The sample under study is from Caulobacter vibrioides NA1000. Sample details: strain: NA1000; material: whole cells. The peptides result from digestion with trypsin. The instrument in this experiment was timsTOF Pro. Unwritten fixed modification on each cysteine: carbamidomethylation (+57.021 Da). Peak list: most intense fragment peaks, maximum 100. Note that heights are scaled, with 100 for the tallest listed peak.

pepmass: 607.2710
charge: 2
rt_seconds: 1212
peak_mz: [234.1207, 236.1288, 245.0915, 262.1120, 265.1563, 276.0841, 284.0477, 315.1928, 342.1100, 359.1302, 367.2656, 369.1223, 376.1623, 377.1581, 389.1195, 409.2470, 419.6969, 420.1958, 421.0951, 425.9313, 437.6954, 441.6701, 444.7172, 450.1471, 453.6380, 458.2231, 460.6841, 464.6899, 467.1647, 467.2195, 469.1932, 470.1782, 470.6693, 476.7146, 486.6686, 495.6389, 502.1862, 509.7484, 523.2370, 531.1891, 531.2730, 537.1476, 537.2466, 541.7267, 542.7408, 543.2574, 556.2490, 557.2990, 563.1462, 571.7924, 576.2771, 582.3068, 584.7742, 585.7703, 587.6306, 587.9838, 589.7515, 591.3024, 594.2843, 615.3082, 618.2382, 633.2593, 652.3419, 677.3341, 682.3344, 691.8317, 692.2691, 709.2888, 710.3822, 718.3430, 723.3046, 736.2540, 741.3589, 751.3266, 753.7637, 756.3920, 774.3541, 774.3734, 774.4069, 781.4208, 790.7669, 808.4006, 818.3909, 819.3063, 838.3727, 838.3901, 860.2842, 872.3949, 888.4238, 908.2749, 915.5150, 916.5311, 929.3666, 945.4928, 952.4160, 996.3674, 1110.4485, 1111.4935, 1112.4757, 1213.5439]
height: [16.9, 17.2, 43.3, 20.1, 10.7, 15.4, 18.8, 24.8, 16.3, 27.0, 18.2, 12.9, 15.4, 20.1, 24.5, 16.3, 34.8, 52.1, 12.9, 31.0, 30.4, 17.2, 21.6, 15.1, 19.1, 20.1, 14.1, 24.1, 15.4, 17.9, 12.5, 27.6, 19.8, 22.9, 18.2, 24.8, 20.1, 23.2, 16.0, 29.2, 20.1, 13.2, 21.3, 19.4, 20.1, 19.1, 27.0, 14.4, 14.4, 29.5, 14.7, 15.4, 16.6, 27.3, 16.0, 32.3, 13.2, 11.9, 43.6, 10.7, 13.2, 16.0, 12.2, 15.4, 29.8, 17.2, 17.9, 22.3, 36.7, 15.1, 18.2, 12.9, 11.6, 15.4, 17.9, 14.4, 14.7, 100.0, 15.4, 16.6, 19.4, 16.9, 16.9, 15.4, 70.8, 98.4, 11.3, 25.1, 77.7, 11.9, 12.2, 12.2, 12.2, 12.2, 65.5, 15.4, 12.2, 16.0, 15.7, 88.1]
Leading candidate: NFNPM(ox)M(ox)ATAGK (90%)
Mods: oxidation on M5 and oxidation on M6; Mass error: +0.6 ppm; Intensity explained: 27%; Cleavages seen: 3 of 10; Source protein: Succinyl-CoA:3-ketoacid-coenzyme A transferase subunit A (CCNA_00206, A0A0H3C5D7); Location: 175-185; Protein's organism: Caulobacter vibrioides
Fragment annotation:
mz,ion
594.2843,y6
838.3727,y8
419.6969,y8++
952.4160,y9
476.7146,y9++
376.1623,b3
576.2771,y6-H2O
723.3046,y7-H2O
774.3734,y8-CH4SO
888.4238,y9-CH4SO
444.7172,y9-CH4SO++
541.7267,y10-NH3++
245.0915,b2-NH3
359.1302,b3-NH3
556.2490,b5-CH4SO
234.1207,a2